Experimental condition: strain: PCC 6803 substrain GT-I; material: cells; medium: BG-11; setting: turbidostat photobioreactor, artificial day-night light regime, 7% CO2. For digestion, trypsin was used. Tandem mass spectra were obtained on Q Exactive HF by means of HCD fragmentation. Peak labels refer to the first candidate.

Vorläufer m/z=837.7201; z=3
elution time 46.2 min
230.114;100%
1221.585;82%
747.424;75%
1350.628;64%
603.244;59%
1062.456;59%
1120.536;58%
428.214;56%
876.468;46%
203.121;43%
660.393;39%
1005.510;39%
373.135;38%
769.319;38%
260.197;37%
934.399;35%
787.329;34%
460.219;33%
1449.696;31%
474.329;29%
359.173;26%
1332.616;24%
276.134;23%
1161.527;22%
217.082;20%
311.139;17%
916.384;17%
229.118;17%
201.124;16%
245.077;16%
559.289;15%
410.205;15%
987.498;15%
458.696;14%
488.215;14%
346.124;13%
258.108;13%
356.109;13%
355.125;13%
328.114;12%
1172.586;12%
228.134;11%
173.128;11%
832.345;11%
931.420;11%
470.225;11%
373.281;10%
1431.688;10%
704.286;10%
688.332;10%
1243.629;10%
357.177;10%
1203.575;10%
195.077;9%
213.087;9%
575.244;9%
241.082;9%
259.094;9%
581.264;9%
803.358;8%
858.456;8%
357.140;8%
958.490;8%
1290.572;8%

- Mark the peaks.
  260.197: y2 | 373.281: y3 | 474.329: y4 | 660.393: y6 | 747.424: y7 | 876.468: y8 | 1005.510: y9 | 1120.536: y10 | 1221.585: y11 | 1350.628: y12 | 1449.696: y13 | 359.173: b3 | 488.215: b4 | 603.244: b5 | 787.329: b7 | 934.399: b8 | 1062.456: b9 | 1161.527: b10 | 1290.572: b11 | 858.456: y8-H2O | 987.498: y9-H2O | 1203.575: y11-H2O | 1332.616: y12-H2O | 1431.688: y13-H2O | 769.319: b7-H2O | 916.384: b8-H2O | 203.121: a2 | 201.124: int. VE-CO | 213.087: int. DP | 217.082: int. TD | 228.134: int. VQ | 229.118: int. VE | 230.114: int. QE-CO | 241.082: int. EE-H2O | 245.077: int. ED | 258.108: int. QE | 259.094: int. EE | 276.134: int. FQ | 328.114: int. ETD-H2O | 346.124: int. ETD | 355.125: int. QED-H2O | 357.177: int. VQE | 373.135: int. QED | 460.219: int. PSFQ | 559.289: int. PSFQV | 688.332: int. PSFQVE

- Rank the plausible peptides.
  MVQEDPSFQVETDEESGETIIK
How sure: 0.99

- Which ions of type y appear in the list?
  y2, y3, y4, y6, y7, y8, y9, y10, y11, y12 and y13.

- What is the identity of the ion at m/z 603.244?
  The m/z 603.244 peak is b5, meaning the first 5 residues (MVQED), charge 1+.

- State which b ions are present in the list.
  b3, b4, b5, b7, b8, b9, b10 and b11.